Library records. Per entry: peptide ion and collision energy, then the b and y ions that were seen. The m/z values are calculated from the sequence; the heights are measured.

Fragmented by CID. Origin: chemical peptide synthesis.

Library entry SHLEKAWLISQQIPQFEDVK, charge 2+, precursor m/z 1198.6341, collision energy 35
338.182	1	b3+
361.208	1	y3+
467.225	6	b4+
490.251	4	y4+
583.322	1	b10++
595.320	4	b5+
637.319	5	y5+
647.351	1	b11++
666.357	6	b6+
711.380	1	b12++
716.378	5	y12++
765.378	1	y6+
767.922	1	b13++
816.449	1	b14++
852.436	13	b7+
862.430	100	y7+
880.478	2	b15++
901.478	1	y15++
954.012	1	b16++
965.520	16	b8+
965.525	16	y16++
975.515	17	y8+
1018.534	2	b17++
1030.047	1	y17++
1076.047	8	b18++
1078.604	45	b9+
1086.589	12	y18++
1103.573	7	y9+
1165.636	8	b10+
1231.632	3	y10+
1293.695	8	b11+
1318.664	38	y11+
1421.754	9	b12+
1431.748	13	y12+
1534.838	58	b13+
1544.832	9	y13+
1631.890	1	b14+
1730.911	6	y14+
1759.949	1	b15+
1801.948	3	y15+
1907.017	1	b16+
1930.043	1	y16+

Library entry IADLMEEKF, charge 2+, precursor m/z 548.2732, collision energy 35
166.086	62	y1+
185.128	11	b2+
294.181	19	y2+
300.155	8	b3+
342.157	4	y5++
413.239	16	b4+
423.224	5	y3+
456.213	59	y7++
673.323	6	b6+
683.307	12	y5+
796.391	7	y6+
802.365	21	b7+
911.418	25	y7+
930.460	100	b8+
982.455	6	y8+

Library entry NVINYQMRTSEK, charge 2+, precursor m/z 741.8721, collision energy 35
214.119	7	b2+
276.155	5	y2+
327.203	27	b3+
363.187	8	y3+
376.192	3	y6++
440.221	3	y7++
441.246	10	b4+
464.235	17	y4+
510.258	2	b8++
521.753	3	y8++
578.774	33	y9++
604.298	18	b10++
604.309	18	b5+
620.336	31	y5+
635.316	100	y10++
684.851	17	y11++
751.377	27	y6+
863.408	11	b7+
879.435	45	y7+
1019.509	21	b8+
1042.499	48	y8+
1120.557	12	b9+
1156.542	94	y9+
1207.589	17	b10+
1269.626	43	y10+
1336.631	36	b11+

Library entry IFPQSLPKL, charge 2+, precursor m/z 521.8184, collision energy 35
260.197	1	y2+
261.160	16	b2+
279.186	1	y5++
343.216	1	y6++
357.250	7	y3+
358.213	1	b3+
391.742	100	y7++
456.271	3	b8++
465.276	5	y8++
470.334	1	y4+
486.271	1	b4+
557.366	2	y5+
573.303	1	b5+
685.424	1	y6+
686.387	6	b6+
782.477	59	y7+
783.440	21	b7+
911.535	1	b8+
929.545	1	y8+

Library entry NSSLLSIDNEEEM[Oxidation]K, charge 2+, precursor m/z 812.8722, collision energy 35
289.114	2	b3+
294.148	4	y2+
402.198	6	b4+
423.191	5	y3+
512.219	1	y8++
515.282	15	b5+
552.233	10	y4+
555.735	1	y9++
602.314	7	b6+
612.277	2	y10++
668.819	4	y11++
681.276	10	y5+
712.335	10	y12++
715.398	5	b7+
755.851	4	y13++
795.319	38	y6+
830.425	4	b8+
910.346	75	y7+
944.468	2	b9+
1023.430	33	y8+
1073.511	6	b10+
1110.462	100	y9+
1202.554	6	b11+
1223.546	37	y10+
1331.596	3	b12+
1336.630	7	y11+
1423.662	3	y12+
1478.631	3	b13+
1510.694	1	y13+

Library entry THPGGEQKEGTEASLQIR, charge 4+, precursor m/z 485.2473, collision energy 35
175.119	5	y1+
197.098	1	b4++
208.634	2	y3++
239.114	15	b2+
265.176	8	y4++
279.140	1	b8+++
288.203	18	y2+
290.130	2	b6++
308.692	14	y5++
322.154	1	b9+++
336.167	1	b3+
341.161	1	b10+++
344.211	9	y6++
354.159	5	b7++
374.844	2	b11+++
393.188	4	b4+
408.732	4	y7++
411.226	1	y11+++
416.262	60	y3+
417.858	12	b12+++
418.206	12	b8++
441.537	27	b13+++
450.210	4	b5+
459.256	4	y8++
470.548	33	b14+++
487.767	1	y9++
496.927	1	y13+++
508.243	12	b15+++
511.239	1	b10++
515.934	1	y14+++
529.346	21	y4+
550.929	15	b16+++
552.288	5	y10++
561.762	100	b11++
567.292	10	y16+++
579.252	5	b6+
588.623	6	b17+++
616.336	21	y11++
616.378	21	y5+
626.284	32	b12++
661.802	42	b13++
680.365	1	y12++
687.415	7	y6+
705.318	37	b14++
707.311	3	b7+
761.860	5	b15++
773.397	1	y14++
801.908	1	y15++
816.457	1	y7+
825.890	4	b16++
835.406	3	b8+
850.434	1	y16++
882.432	1	b17++
1103.569	1	y10+
1122.517	1	b11+

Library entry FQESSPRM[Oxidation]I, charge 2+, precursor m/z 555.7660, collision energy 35
266.649	1	y4++
276.134	46	b2+
279.137	1	y2+
310.165	1	y5++
353.681	1	y6++
405.177	22	b3+
418.203	1	y7++
435.238	4	y3+
482.232	8	y8++
490.219	7	b8++
492.209	10	b4+
532.291	42	y4+
579.241	7	b5+
619.323	18	y5+
676.294	1	b6+
706.355	42	y6+
832.395	4	b7+
835.398	100	y7+
963.456	1	y8+
979.430	1	b8+

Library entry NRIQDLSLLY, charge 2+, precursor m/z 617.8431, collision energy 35
182.081	2	y1+
271.151	1	b2+
295.165	16	y2+
314.164	2	b5++
370.706	1	b6++
384.235	1	b3+
408.249	3	y3+
414.222	1	b7++
470.764	23	b8++
495.281	8	y4+
512.294	5	b4+
527.306	100	b9++
627.321	2	b5+
723.392	2	y6+
740.405	12	b6+
827.437	7	b7+
851.451	1	y7+
940.521	41	b8+
964.535	1	y8+
1053.605	6	b9+
1120.636	1	y9+

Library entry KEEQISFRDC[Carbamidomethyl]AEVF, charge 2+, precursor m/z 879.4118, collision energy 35
258.145	1	b2+
265.155	1	y2+
387.187	2	b3+
394.197	1	y3+
448.700	1	y7++
465.234	1	y4+
515.246	1	b4+
522.234	1	y8++
567.283	1	b9++
622.292	1	y10++
625.265	2	y5+
628.330	4	b5+
647.298	2	b10++
682.817	8	b11++
686.322	6	y11++
715.362	3	b6+
740.292	5	y6+
747.338	43	b12++
796.872	100	b13++
815.364	4	y13++
862.430	8	b7+
896.393	4	y7+
1018.532	4	b8+
1043.462	4	y8+
1130.494	17	y9+
1133.559	14	b9+
1243.578	6	y10+
1293.589	1	b10+
1364.626	2	b11+
1371.636	3	y11+
1493.669	2	b12+
1500.679	4	y12+
1592.737	1	b13+
1629.721	4	y13+

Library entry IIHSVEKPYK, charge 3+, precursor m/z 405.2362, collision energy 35
147.113	1	y1+
182.621	1	b3++
204.118	1	y3++
226.137	1	b4++
227.175	6	b2+
268.166	1	y4++
275.671	1	b5++
310.176	1	y2+
332.687	1	y5++
340.192	1	b6++
364.234	2	b3+
382.221	1	y6++
407.229	1	y3+
425.737	4	y7++
451.266	1	b4+
494.267	100	y8++
534.298	3	b9++
535.324	1	y4+
550.809	25	y9++
664.366	1	y5+
679.377	2	b6+
763.435	1	y6+
807.472	1	b7+
850.467	2	y7+

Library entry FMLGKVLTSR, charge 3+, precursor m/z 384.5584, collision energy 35
175.119	3	y1+
182.103	1	y3++
238.645	1	y4++
262.151	5	y2+
279.116	22	b2+
288.179	3	y5++
289.162	2	b5++
338.696	1	b6++
352.227	3	y6++
380.737	1	y7++
392.200	1	b3+
395.238	2	b7++
437.279	100	y8++
445.762	1	b8++
449.222	1	b4+
476.283	6	y4+
489.278	1	b9++
502.800	29	y9++
575.351	4	y5+
577.317	2	b5+
676.385	2	b6+
703.446	1	y6+
760.468	1	y7+
789.469	1	b7+
873.552	1	y8+
890.517	1	b8+

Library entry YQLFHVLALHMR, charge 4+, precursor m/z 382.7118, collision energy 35
148.411	1	y3+++
175.119	1	y1+
186.106	1	y4+++
222.113	3	y3++
278.655	1	y4++
280.502	1	y7+++
292.129	12	b2+
306.159	4	y2+
314.173	3	y5++
345.174	5	b5++
370.715	7	y6++
375.211	13	y9+++
394.708	1	b6++
405.213	1	b3+
408.229	3	b10+++
412.906	100	y10+++
420.250	8	y7++
443.218	4	y3+
451.909	1	b11+++
455.592	13	y11+++
486.769	1	b8++
488.779	11	y8++
543.311	1	b9++
552.282	1	b4+
556.302	1	y4+
562.313	2	y9++
611.840	1	b10++
627.340	3	y5+
689.341	1	b5+
740.424	1	y6+
788.409	1	b6+
839.492	1	y7+
972.530	1	b8+
1085.614	1	b9+

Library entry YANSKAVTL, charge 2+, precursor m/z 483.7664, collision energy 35
233.150	65	y2+
235.108	48	b2+
266.179	1	y5++
318.161	1	b6++
332.218	4	y3+
349.151	11	b3+
366.716	11	y7++
402.235	2	y8++
403.255	7	y4+
418.219	71	b8++
436.183	7	b4+
531.350	10	y5+
564.278	8	b5+
618.382	21	y6+
635.315	6	b6+
732.425	100	y7+
734.383	96	b7+
803.462	9	y8+
835.431	48	b8+

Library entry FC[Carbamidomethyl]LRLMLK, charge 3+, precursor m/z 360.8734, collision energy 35
130.602	3	y2++
147.113	3	y1+
196.122	1	y3++
252.664	1	y4++
260.197	1	y2+
289.149	5	b4++
308.106	12	b2+
330.715	4	y5++
345.691	6	b5++
391.237	1	y3+
411.212	3	b6++
421.190	1	b3+
467.272	100	y7++
467.754	100	b7++
504.321	2	y4+
577.292	1	b4+
660.423	1	y5+
690.376	1	b5+
773.507	1	y6+
821.416	2	b6+
934.500	1	b7+